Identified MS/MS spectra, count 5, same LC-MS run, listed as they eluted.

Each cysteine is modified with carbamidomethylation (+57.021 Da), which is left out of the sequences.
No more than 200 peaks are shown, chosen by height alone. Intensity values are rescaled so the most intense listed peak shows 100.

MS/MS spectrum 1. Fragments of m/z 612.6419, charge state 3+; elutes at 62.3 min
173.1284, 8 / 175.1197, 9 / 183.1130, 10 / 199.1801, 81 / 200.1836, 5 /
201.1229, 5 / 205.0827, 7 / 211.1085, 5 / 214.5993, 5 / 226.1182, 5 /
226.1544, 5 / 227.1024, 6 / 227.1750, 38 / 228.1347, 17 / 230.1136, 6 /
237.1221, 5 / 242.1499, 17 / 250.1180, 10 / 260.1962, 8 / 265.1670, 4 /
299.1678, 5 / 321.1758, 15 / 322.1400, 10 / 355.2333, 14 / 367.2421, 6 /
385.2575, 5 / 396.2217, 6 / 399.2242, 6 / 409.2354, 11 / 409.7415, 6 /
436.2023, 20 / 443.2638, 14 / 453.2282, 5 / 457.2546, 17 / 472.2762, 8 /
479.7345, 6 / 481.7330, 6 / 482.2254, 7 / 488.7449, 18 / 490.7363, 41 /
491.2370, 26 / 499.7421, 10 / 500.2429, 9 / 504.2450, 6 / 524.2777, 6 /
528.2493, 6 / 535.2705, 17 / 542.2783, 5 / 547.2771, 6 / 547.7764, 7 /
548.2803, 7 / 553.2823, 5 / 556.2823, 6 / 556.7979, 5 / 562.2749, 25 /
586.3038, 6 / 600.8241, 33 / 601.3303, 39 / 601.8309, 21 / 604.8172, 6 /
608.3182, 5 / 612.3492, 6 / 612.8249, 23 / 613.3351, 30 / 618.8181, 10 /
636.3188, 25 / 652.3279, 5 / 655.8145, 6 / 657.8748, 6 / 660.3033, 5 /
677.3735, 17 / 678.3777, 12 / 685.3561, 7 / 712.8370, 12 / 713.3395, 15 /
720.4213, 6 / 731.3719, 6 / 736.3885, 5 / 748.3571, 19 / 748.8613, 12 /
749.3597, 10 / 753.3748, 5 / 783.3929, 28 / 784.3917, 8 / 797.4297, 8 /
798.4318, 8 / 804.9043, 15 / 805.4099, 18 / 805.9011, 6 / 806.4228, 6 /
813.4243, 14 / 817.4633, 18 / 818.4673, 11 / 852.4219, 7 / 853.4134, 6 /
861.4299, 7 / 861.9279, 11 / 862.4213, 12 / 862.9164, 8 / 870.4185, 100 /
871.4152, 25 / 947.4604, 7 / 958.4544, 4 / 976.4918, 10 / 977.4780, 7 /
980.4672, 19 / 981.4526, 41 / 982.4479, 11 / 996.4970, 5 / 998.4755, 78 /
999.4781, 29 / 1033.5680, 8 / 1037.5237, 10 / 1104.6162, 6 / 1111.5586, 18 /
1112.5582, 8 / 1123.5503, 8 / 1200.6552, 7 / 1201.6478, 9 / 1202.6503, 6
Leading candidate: INLANCISHQVEPANR
Probability correct: 90%
Molecular formula: C76H126N26O25S
Share of listed intensity explained: 13%
Measured neutral mass: 1834.904 Da
What each peak is: 175.1197 [y1]; 211.1085 [b2-NH3]; 228.1347 [b2]; 457.2546 [y4]; 586.3038 [y5]; 655.8145 [y11²⁺]; 685.3561 [y6]; 712.8370 [y12²⁺]; 713.3395 [y12²⁺ iso1]; 748.3571 [y13²⁺]; 748.8613 [y13²⁺ iso1]; 749.3597 [y13²⁺ iso2]; 804.9043 [y14²⁺]; 805.4099 [y14²⁺ iso1]; 813.4243 [y7]; 853.4134 [y15-NH3²⁺]; 861.9279 [y15²⁺]; 1037.5237 [y9]

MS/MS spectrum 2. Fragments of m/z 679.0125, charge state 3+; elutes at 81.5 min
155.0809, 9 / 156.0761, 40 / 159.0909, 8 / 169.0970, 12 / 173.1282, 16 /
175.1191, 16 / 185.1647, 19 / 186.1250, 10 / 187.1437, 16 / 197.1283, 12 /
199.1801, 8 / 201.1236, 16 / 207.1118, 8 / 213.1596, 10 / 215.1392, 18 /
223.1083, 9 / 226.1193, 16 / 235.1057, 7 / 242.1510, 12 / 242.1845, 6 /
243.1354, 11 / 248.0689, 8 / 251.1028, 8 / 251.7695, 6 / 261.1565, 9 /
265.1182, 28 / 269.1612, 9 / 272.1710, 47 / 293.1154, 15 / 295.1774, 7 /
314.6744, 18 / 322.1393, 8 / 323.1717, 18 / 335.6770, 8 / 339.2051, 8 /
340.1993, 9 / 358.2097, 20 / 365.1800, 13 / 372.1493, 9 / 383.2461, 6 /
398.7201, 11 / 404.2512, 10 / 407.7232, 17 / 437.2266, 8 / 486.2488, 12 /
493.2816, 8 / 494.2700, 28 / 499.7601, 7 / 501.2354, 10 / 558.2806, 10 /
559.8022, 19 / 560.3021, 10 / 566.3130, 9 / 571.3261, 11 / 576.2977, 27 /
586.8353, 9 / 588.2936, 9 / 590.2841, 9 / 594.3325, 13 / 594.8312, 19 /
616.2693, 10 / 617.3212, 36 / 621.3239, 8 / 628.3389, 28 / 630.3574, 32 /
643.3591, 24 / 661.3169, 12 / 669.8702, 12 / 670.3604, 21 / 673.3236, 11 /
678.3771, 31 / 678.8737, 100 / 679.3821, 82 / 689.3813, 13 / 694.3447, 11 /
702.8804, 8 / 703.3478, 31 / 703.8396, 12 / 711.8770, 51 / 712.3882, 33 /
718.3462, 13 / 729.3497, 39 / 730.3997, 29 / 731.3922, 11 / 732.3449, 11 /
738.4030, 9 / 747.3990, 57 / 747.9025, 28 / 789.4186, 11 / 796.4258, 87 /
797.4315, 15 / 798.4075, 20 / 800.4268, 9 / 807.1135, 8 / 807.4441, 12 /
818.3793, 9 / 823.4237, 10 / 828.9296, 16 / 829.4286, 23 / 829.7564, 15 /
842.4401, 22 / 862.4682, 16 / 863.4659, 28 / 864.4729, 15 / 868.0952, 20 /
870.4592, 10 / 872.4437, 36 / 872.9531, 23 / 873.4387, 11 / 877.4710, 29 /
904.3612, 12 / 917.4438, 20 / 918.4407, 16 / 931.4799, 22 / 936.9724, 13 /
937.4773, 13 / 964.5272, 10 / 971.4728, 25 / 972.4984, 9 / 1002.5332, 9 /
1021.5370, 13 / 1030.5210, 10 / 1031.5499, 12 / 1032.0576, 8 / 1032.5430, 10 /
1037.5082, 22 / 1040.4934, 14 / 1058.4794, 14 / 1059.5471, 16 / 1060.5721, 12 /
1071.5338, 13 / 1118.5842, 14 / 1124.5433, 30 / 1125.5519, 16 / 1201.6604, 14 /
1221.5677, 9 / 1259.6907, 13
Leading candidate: TLSGAQDPFPGPAPAPVEGAR
Probability correct: 90%
Molecular formula: C90H139N25O29
Share of listed intensity explained: 15%
Measured neutral mass: 2034.016 Da
What each peak is: 175.1191 [y1]; 187.1437 [a2]; 197.1283 [b2-H2O]; 215.1392 [b2]; 314.6744 [y6²⁺]; 398.7201 [y8²⁺]; 558.2806 [b6]; 559.8022 [y12²⁺]; 560.3021 [y12²⁺ iso1]; 628.3389 [y6]; 673.3236 [b7]; 796.4258 [y8]; 797.4315 [y8 iso1]; 917.4438 [b9]; 918.4407 [b9 iso1]; 964.5272 [y10]; 1021.5370 [y11]; 1118.5842 [y12]; 1221.5677 [b13-H2O]

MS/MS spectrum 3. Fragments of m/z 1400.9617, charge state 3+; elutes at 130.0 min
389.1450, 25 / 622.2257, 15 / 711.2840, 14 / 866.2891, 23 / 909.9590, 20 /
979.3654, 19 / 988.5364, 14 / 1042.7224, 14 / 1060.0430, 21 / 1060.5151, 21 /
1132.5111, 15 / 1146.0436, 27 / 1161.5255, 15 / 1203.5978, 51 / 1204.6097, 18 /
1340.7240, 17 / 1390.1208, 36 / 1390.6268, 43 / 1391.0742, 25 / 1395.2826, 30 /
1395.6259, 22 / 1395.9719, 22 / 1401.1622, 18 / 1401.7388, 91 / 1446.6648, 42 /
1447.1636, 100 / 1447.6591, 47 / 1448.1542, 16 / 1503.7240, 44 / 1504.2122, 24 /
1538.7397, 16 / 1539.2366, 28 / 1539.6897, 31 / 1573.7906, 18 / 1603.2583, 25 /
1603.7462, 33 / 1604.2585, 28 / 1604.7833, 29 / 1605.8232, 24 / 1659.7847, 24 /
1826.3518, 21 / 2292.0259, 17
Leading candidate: QMEYSDELEAIIEEDDGDGGWVDTYHNTGITGLTEAVK
Probability correct: 90%
Molecular formula: C180H270N44O70S
Share of listed intensity explained: 58%
Protein's organism: Cricetulus griseus
Measured neutral mass: 4199.863 Da
What each peak is: 389.1450 [b3]; 622.2257 [b5-NH3]; 866.2891 [b7-NH3]; 909.9590 [y17²⁺]; 979.3654 [b8-NH3]; 1060.0430 [y20²⁺]; 1146.0436 [y22²⁺]; 1340.7240 [y13]; 1390.1208 [y26²⁺]; 1390.6268 [y26²⁺ iso1]; 1395.2826 [precursor-NH3³⁺]; 1395.6259 [precursor-NH3³⁺ iso1]; 1395.9719 [precursor-NH3³⁺ iso2]; 1446.6648 [y27²⁺]; 1447.1636 [y27²⁺ iso1]; 1447.6591 [y27²⁺ iso2]; 1448.1542 [y27²⁺ iso3]; 1538.7397 [y29²⁺]; 1539.2366 [y29²⁺ iso1]; 1603.2583 [y30²⁺]; 1603.7462 [y30²⁺ iso1]; 1604.2585 [y30²⁺ iso2]; 1659.7847 [y31²⁺]

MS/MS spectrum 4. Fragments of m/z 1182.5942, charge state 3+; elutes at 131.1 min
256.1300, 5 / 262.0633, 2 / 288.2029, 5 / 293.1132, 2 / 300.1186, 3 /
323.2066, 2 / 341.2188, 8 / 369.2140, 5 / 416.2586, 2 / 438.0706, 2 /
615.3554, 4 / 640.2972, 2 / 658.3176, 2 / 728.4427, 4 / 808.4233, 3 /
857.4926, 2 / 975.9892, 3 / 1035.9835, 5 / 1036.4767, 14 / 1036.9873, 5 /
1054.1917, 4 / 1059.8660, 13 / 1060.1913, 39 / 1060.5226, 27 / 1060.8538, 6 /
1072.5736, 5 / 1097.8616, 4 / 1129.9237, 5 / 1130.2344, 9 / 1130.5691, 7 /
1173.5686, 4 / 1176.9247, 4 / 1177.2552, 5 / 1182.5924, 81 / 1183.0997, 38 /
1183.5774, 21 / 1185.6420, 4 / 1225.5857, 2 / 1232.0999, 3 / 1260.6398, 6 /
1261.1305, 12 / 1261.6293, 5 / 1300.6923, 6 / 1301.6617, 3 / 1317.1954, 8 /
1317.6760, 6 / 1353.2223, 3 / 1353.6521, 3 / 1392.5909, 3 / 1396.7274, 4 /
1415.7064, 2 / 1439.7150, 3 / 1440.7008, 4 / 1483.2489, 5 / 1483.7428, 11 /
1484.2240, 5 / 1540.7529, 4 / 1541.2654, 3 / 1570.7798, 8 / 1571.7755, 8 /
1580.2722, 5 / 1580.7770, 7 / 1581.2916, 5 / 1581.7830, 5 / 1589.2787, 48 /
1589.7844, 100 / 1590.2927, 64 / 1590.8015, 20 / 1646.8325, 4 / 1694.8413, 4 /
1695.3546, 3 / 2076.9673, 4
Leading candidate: GTPIPDSSSALGSGEFTGVKELDDISQEIAQLQR
Probability correct: 90%
Molecular formula: C151H245N41O57
Share of listed intensity explained: 61%
Measured neutral mass: 3544.761 Da
What each peak is: 256.1300 [b3]; 300.1186 [int(PDS)]; 341.2188 [a4]; 369.2140 [b4]; 416.2586 [y3]; 615.3554 [y5]; 728.4427 [y6]; 857.4926 [y7]; 1072.5736 [y9]; 1176.9247 [precursor-NH3³⁺]; 1177.2552 [precursor-NH3³⁺ iso1]; 1182.5924 [precursor³⁺]; 1185.6420 [y10]; 1232.0999 [y22²⁺]; 1260.6398 [y23²⁺]; 1261.1305 [y23²⁺ iso1]; 1261.6293 [y23²⁺ iso2]; 1300.6923 [y11]; 1317.1954 [y24²⁺]; 1415.7064 [y12]; 1439.7150 [y27²⁺]; 1483.2489 [y28²⁺]; 1483.7428 [y28²⁺ iso1]; 1540.7529 [y29²⁺]; 1541.2654 [y29²⁺ iso1]; 1580.2722 [y30-H2O²⁺]; 1580.7770 [y30-H2O²⁺ iso1]; 1581.2916 [y30-H2O²⁺ iso2]; 1581.7830 [y30-H2O²⁺ iso3]; 1589.2787 [y30²⁺]; 1589.7844 [y30²⁺ iso1]; 1590.2927 [y30²⁺ iso2]; 1590.8015 [y30²⁺ iso3]

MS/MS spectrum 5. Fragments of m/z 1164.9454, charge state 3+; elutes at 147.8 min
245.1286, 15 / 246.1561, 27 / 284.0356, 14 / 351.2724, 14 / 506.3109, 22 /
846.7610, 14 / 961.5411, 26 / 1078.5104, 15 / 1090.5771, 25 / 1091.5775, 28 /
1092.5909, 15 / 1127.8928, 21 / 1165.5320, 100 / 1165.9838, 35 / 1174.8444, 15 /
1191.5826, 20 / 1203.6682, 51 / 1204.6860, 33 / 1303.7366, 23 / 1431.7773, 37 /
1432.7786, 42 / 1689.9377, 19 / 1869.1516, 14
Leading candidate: AAQSLSELDYLSQGIDLSGIEVIENDLLFIAR
Probability correct: 90%
Molecular formula: C155H250N38O53
Share of listed intensity explained: 47%
Protein's organism: Cricetulus griseus
Measured neutral mass: 3491.814 Da
What each peak is: 246.1561 [y2]; 506.3109 [y4]; 961.5411 [y8]; 1078.5104 [b10]; 1090.5771 [y9]; 1091.5775 [y9 iso1]; 1191.5826 [b11]; 1203.6682 [y10]; 1431.7773 [y12]; 1432.7786 [y12 iso1]

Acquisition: Source organism: Cricetulus griseus. Recorded for this sample: strain: CHO-K1 (monoclonal antibody producing); material: cells; medium: SFM-II; treatment: 37 °C (no shift). The protease here was trypsin. How were the spectra acquired? On Orbitrap Eclipse, using HCD.